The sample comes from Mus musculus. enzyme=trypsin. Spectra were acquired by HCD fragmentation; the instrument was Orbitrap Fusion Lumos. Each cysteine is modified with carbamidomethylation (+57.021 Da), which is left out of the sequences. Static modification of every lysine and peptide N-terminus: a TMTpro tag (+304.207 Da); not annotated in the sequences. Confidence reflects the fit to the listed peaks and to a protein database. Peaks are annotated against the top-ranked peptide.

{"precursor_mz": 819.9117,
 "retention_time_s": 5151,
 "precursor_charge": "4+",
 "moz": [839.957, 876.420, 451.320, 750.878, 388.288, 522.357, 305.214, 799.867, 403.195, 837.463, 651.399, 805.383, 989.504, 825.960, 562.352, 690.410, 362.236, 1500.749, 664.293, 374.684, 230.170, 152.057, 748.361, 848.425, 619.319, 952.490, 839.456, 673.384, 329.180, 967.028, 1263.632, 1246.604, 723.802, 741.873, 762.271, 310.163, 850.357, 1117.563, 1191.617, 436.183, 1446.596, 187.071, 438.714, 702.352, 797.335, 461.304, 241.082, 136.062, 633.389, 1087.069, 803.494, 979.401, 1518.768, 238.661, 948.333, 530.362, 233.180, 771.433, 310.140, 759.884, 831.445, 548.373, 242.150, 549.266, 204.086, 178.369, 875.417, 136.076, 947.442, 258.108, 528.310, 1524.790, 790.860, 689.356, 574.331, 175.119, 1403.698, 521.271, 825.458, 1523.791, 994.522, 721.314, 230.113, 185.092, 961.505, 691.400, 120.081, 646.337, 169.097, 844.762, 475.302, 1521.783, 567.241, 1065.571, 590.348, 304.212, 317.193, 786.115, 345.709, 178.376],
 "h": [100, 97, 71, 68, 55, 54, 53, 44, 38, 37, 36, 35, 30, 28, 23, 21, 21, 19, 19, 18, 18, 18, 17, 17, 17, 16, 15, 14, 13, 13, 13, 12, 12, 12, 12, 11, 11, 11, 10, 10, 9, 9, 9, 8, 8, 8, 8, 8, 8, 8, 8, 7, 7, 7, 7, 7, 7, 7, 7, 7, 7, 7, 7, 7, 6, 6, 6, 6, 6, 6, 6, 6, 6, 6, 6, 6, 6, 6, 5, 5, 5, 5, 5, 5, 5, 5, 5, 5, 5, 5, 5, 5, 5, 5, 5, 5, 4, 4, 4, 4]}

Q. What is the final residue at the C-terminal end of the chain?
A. It is lysine (K).

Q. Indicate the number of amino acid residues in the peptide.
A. 22 residues.

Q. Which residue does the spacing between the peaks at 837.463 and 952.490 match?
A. Subtraction gives 115.027, which matches the residue mass of aspartate (D) (115.027).

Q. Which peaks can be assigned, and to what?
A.
internal EG: 187.071
internal QE-CO: 230.113
internal IQ: 242.150
internal QE: 258.108
cleaved tag: 305.214
internal PPD: 310.140
b1: 362.236
y1: 451.320
y2: 522.357
internal KP: 530.362
internal EK: 562.352
b3: 619.319
y3-H2O: 633.389
y3: 651.399
internal QEK: 690.410
y11-H3PO4 2+: 702.352
b4: 748.361
y12-H3PO4 2+: 750.878
y12-H2O 2+: 790.860
y12 2+: 799.867
internal IQEK: 803.494
b5: 805.383
b10-NH3 2+: 831.445
y5: 837.463
b10 2+: 839.957
a6: 848.425
b6: 876.420
y6: 952.490
a7: 961.505
y13-H3PO4 2+: 967.028
b7: 989.504
b13 2+: 994.522
y7: 1065.571
b8: 1117.563
y9-H3PO4: 1191.617
b9: 1246.604
y11-H3PO4: 1403.698
y12-H3PO4: 1500.749

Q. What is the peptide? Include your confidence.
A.
1. GPCEGAIQEKPPDGS[+79.9663]LDGEEAK | almost certain, 99%

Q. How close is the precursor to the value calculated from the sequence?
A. Using the theoretical m/z of 819.9123, one obtains an error of -0.8 ppm.

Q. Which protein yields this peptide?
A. Chloride intracellular channel protein 6 (Clic6, Q8BHB9), residues 290 to 311.